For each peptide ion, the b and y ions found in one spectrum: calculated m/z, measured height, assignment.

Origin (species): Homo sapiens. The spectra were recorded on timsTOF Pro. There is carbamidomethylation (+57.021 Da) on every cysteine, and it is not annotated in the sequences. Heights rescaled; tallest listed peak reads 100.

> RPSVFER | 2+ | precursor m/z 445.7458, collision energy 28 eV
341.193 92 b(3)
440.262 79 b(4)
451.230 68 y(3)
550.298 68 y(4)
587.330 45 b(5)
637.330 73 y(5)
716.373 90 b(6)
734.383 100 y(6)

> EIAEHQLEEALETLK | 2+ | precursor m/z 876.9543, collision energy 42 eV
243.134 71 b(2)
314.171 70 b(3)
361.245 100 y(3)
443.214 23 b(4)
490.287 10 y(4)
580.273 40 b(5)
603.371 21 y(5)
674.408 11 y(6)
708.331 79 b(6)
803.451 22 y(7)
821.415 59 b(7)
932.494 90 y(8)
1045.578 50 y(9)
1079.500 62 b(9)
1150.537 30 b(10)
1173.636 12 y(10)
1263.622 47 b(11)
1310.695 80 y(11)

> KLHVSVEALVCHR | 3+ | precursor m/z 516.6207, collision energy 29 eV
242.186 12 b(2)
312.178 15 y(2)
332.711 13 b(6)^2+
342.684 13 y(5)^2+
379.245 13 b(3)
397.232 16 b(7)^2+
432.751 17 b(8)^2+
472.209 34 y(3)
478.314 9 b(4)
489.293 5 b(9)^2+
492.258 14 y(8)^2+
535.774 16 y(9)^2+
565.346 13 b(5)
571.277 100 y(4)
585.308 12 y(10)^2+
653.838 18 y(11)^2+
664.414 23 b(6)
684.361 12 y(5)
687.372 10 b(12)^2+
710.380 9 y(12)^2+
755.398 15 y(6)
793.457 8 b(7)
864.494 18 b(8)
884.441 13 y(7)
977.578 7 b(9)
983.509 8 y(8)
1070.541 7 y(9)
1076.646 2 b(10)
1169.609 2 y(10)

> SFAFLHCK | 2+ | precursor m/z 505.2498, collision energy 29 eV
235.108 8 b(2)
306.145 42 b(3)
307.143 47 y(2)
444.202 100 y(3)
453.213 3 b(4)
557.286 61 y(4)
566.297 4 b(5)
703.356 14 b(6)
704.355 70 y(5)
775.392 94 y(6)
922.460 24 y(7)

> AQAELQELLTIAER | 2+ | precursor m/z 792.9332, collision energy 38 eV
271.140 39 b(3)
375.199 50 y(3)
400.183 69 b(4)
513.267 44 b(5)
589.330 51 y(5)
641.325 25 b(6)
702.414 23 y(6)
770.368 10 b(7)
815.499 100 y(7)
883.452 38 b(8)
944.541 80 y(8)
1072.600 30 y(9)
1281.705 39 b(12)

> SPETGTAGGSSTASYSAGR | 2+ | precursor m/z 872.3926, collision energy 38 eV
314.135 90 b(3)
390.210 35 y(4)
415.182 53 b(4)
553.273 76 y(5)
573.251 74 b(6)
640.305 93 y(6)
644.289 32 b(7)
711.342 60 y(7)
758.332 44 b(9)
812.390 93 y(8)
845.364 46 b(10)
899.422 29 y(9)
986.454 59 y(10)
1043.475 100 y(11)
1100.497 44 y(12)
1171.534 46 y(13)
1329.603 35 y(15)

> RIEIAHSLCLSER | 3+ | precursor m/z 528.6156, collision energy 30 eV
270.192 13 b(2)
332.658 18 y(5)^2+
360.711 33 b(6)^2+
389.200 18 y(6)^2+
391.194 15 y(3)
399.235 11 b(3)
404.227 24 b(7)^2+
460.769 13 b(8)^2+
501.245 10 y(8)^2+
504.278 26 y(4)
512.319 42 b(4)
536.764 12 y(9)^2+
540.785 15 b(9)^2+
583.356 100 b(5)
593.306 9 y(10)^2+
640.843 3 b(11)^2+
657.827 9 y(11)^2+
664.308 35 y(5)
705.364 8 b(12)^2+
714.369 12 y(12)^2+
720.415 23 b(6)
777.392 22 y(6)
807.447 20 b(7)
864.424 33 y(7)
920.531 2 b(8)
1001.483 4 y(8)
1072.520 2 y(9)
1185.604 7 y(10)
1193.646 8 b(10)
1314.647 2 y(11)

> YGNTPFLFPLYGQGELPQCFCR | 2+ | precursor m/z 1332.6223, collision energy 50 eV
642.249 38 y(4)
680.304 65 b(6)
770.307 61 y(5)
793.388 42 b(7)
867.360 29 y(6)
940.456 30 b(8)
1150.593 35 b(10)
1166.508 87 y(9)
1351.588 71 y(11)
1514.651 100 y(12)